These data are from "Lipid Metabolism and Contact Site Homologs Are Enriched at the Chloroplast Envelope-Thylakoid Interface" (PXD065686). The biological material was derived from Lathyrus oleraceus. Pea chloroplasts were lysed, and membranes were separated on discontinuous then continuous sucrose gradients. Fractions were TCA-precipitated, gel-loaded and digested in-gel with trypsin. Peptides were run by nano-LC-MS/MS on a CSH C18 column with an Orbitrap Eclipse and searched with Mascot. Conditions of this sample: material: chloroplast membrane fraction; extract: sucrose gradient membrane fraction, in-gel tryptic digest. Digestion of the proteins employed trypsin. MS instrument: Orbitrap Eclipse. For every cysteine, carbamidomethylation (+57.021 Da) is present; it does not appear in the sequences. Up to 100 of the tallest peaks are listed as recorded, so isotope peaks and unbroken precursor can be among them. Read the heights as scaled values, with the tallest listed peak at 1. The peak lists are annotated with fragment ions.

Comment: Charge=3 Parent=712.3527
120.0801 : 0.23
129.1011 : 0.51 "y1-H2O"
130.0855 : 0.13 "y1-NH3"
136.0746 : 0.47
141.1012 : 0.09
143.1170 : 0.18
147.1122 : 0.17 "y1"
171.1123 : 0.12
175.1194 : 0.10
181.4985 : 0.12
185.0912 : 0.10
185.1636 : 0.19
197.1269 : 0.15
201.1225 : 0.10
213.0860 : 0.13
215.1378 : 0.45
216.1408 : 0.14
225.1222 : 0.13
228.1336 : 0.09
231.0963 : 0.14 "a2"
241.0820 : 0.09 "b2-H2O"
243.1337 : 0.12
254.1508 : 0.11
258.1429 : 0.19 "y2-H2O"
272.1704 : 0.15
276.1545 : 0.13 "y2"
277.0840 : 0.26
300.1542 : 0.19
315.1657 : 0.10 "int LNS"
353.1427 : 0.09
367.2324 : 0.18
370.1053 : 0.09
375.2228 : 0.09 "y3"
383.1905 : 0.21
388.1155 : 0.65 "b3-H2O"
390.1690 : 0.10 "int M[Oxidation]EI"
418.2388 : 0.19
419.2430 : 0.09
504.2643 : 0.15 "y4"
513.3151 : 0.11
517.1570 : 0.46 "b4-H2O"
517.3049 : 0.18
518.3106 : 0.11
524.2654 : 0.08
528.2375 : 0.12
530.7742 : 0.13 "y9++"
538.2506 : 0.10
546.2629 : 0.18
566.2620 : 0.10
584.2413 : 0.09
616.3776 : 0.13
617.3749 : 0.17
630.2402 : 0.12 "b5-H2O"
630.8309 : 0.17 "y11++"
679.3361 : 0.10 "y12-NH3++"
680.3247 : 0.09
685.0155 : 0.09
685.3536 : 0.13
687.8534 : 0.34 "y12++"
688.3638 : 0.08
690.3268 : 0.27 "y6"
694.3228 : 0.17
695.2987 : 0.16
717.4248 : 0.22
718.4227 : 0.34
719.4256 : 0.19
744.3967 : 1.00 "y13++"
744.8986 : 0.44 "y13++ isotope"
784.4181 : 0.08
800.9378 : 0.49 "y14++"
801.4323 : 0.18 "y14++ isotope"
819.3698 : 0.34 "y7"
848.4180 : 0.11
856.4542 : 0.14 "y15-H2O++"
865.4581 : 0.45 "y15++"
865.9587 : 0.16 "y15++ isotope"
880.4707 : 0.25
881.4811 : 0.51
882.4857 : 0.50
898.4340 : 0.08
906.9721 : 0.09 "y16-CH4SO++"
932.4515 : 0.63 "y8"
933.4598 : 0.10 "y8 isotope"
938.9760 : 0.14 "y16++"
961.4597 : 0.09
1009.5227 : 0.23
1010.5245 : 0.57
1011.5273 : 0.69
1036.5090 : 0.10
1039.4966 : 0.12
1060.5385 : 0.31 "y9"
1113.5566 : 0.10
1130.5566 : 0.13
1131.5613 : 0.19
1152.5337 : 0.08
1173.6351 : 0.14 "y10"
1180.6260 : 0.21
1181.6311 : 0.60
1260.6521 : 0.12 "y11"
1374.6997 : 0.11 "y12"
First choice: EEM[Oxidation]EILNSLKLEADEVEK
Probability: 99%
Mods: oxidation on M3; Molecular formula: C90H151N21O36S; Monoisotopic mass: 2134.0351 Da; Mass error: +0.5 ppm; Matched intensity: 43%; Cleavages seen: 15 of 17; Protein's organism: Pisum sativum
Likely co-fragmented peptide: ELGLEYTVVSVGR/2 at m/z 711.39, with 175.1194 -> y1, 243.1337 -> b2, 300.1542 -> b3, 418.2388 -> y4, 517.3049 -> y5, 616.3776 -> y6, 717.4248 -> y7, 1009.5227 -> y9